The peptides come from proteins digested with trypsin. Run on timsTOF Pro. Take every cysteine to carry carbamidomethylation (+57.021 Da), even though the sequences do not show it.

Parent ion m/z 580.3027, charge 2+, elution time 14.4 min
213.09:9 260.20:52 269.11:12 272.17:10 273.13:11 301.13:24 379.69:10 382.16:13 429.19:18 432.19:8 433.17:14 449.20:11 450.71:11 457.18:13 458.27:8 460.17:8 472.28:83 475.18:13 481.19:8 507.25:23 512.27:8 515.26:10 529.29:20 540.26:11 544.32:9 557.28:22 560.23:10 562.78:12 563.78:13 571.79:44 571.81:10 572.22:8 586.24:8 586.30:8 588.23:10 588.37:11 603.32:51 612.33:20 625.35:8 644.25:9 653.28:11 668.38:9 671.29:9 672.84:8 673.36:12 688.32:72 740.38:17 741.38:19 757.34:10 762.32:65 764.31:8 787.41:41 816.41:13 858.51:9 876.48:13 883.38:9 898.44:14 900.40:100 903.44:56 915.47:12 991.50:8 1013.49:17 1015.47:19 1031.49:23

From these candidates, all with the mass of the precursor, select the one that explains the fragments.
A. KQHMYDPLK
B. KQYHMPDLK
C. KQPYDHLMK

The answer is KQYHMPDLK, option B.

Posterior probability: 99%
Peaks accounted for: [(213.09, "internal-PD"), (260.20, "y2"), (269.11, "internal-HM"), (301.13, "internal-YH"), (429.19, "internal-QYH"), (450.71, "b7++"), (472.28, "y4"), (481.19, "internal-HMPD"), (507.25, "b8++"), (529.29, "a4"), (540.26, "b4-NH3"), (557.28, "b4"), (560.23, "internal-QYHM"), (571.79, "prec-NH3++"), (603.32, "y5"), (688.32, "b5"), (740.38, "y6"), (883.38, "b7-NH3"), (900.40, "b7"), (903.44, "y7"), (1013.49, "b8"), (1031.49, "y8")]